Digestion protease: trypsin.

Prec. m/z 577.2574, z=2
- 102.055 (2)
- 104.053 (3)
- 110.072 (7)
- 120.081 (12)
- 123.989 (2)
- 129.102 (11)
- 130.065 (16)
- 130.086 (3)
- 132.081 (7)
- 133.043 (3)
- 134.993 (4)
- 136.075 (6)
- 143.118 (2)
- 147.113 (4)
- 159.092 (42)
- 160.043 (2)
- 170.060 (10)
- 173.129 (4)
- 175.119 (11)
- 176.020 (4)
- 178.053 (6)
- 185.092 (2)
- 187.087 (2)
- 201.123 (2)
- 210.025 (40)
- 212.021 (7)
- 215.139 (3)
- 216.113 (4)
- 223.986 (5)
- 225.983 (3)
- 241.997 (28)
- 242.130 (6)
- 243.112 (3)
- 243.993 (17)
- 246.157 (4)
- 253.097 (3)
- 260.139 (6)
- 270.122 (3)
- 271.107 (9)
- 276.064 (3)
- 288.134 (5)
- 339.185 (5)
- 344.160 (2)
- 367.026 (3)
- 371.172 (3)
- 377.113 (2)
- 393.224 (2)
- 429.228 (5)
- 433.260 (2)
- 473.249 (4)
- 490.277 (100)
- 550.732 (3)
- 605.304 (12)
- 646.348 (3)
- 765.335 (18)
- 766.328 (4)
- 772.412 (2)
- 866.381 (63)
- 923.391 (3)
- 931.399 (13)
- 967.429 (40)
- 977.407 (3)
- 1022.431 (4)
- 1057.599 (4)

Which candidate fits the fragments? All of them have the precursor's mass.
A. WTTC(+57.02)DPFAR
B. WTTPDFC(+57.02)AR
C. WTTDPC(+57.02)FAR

Choose A, WTTC(+57.02)DPFAR. Matches (b and y ions) = 9 for A, 6 for B and 7 for C.

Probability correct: 99%
Peak assignments: {"imm F": 120.081, "imm C(cam)": 133.043, "imm W": 159.092, "y1": 175.119, "y2": 246.157, "a2": 260.139, "b2-H2O": 270.122, "internal C(+57.02)D": 276.064, "b2": 288.134, "b3-H2O": 371.172, "internal TC(+57.02)D": 377.113, "y3": 393.224, "y4-NH3": 473.249, "y4": 490.277, "y5": 605.304, "y6": 765.335, "y7": 866.381, "y8": 967.429}